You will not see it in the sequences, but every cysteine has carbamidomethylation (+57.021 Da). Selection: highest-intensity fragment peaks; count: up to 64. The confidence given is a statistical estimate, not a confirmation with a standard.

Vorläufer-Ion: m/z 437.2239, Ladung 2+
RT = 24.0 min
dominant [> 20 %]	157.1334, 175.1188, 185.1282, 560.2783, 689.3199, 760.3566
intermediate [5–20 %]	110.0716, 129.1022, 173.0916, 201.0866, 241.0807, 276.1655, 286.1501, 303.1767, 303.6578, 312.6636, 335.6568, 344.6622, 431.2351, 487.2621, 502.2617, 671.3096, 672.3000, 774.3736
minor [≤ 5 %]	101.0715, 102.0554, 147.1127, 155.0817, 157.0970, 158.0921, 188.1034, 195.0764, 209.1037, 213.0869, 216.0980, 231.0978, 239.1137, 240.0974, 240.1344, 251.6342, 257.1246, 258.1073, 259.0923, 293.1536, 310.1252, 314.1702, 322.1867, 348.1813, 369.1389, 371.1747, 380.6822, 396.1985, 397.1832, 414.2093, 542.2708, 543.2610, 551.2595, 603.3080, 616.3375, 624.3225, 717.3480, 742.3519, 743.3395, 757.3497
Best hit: LAEEQQR
Conf.: good
Modifications: none
Chemical formula: C35H60N12O14
Intensity explained: 76%
Fragment annotation: y1 = 175.12 | y2 = 303.18 | y3 = 431.24 | y4 = 560.28 | y5 = 689.32 | y6 = 760.36 | y6^2+ = 380.68 | b2 = 185.13 | b3 = 314.17 | y1-17 = 158.09 | y2-17 = 286.15 | y3-17 = 414.21 | y4-18 = 542.27 | y5-18 = 671.31 | y5-17 = 672.30 | y6-18 = 742.35 | a2 = 157.13 | internal AE-28 = 173.09 | internal AE = 201.09 | internal EE-28 = 231.10 | internal EQ-18 = 240.10 | internal EE-18 = 241.08 | internal QQ = 257.12 | internal EQ = 258.11 | internal EE = 259.09 | immonium Q = 101.07 | immonium E = 102.06

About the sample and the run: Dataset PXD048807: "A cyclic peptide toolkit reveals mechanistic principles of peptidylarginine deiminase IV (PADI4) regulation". Derived from Mus musculus. The study develops cyclic peptide modulators of the citrullinating enzyme PADI4. A biotinylated inert PADI4 binder (bio-PADI4_7) or its scrambled control was used to pull down PADI4 and its interacting proteins from mouse embryonic stem cells stably expressing human PADI4. The cells were grown in serum medium or in KSR/2i medium, which activates PADI4, in triplicate. Digestion: trypsin. Spectra were acquired by HCD fragmentation; the instrument was Q Exactive.